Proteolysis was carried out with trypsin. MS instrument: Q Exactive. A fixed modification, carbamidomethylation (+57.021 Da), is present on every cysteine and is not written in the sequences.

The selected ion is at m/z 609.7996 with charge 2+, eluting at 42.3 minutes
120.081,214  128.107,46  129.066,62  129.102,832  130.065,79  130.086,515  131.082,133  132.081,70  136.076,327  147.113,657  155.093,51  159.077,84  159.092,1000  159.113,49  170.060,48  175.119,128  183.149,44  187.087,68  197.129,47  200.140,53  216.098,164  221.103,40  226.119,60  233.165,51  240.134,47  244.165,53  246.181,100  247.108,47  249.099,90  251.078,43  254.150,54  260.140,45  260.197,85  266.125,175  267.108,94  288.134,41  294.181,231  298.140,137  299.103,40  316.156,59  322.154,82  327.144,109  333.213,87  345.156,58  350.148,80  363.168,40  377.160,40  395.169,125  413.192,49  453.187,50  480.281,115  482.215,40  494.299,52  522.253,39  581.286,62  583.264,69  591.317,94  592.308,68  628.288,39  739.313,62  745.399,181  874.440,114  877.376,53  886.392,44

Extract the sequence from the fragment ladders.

In neutral form, the 2+ precursor at m/z 609.7996 has a mass of 1217.585 Da.

Stepping through the y ions from the C-terminus, beginning from water plus a proton (19.018):
y1 147.113: +128.095 = K
y2 246.181: +99.068 = V
y3 333.213: +87.032 = S
y4 480.281: +147.068 = F
y6 745.399: +265.118 = possibly H + Q (order not shown)
y7 874.440: +129.041 = E
MH+ - last y ion: 344.15 = a gap of unknown composition

For the b series, read from the N-terminus and start from a proton (1.007):
b2 159.077: +158.070 = possibly A + S, or G + T (order not shown)
b3 345.156: +186.079 = W
b ion 739.313: +394.157 = a gap of unknown composition
b ion 886.392: +147.079 = F
Interval from the last b ion to the full peptide (MH+ less H2O): 314.19 = possibly K + W (order not shown)

These steps get as far as (158.070 Da)WE(265.118 Da)FSVK, leaving the gaps open.

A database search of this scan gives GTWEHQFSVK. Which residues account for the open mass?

Gap 158.070 -> GT (158.069)
Gap 265.118 -> HQ (265.117)
Peptide mass: 1217.583 Da (calculated).

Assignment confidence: 99%
Ion assignments: 159.092 -> immonium W; 129.102 -> y1-H2O; 147.113 -> y1; 130.086 -> y1-NH3; 120.081 -> immonium F; 745.399 -> y6; 266.125 -> internal-HQ; 131.082 -> a2; 395.169 -> internal-EHQ; 480.281 -> y4; 874.440 -> y7; 327.144 -> b3-H2O; 246.181 -> y2; 267.108 -> internal-EH; 591.317 -> y5-NH3; 249.099 -> internal-EH-H2O; 333.213 -> y3; 159.077 -> b2; 739.313 -> b6; 581.286 -> y9 2+; 345.156 -> b3; 453.187 -> internal-WEH; 413.192 -> internal-HQF; 260.140 -> internal-TW-CO; 886.392 -> b7; 288.134 -> internal-TW; 363.168 -> internal-QFS; 377.160 -> internal-EHQ-H2O; 522.253 -> y8-NH3 2+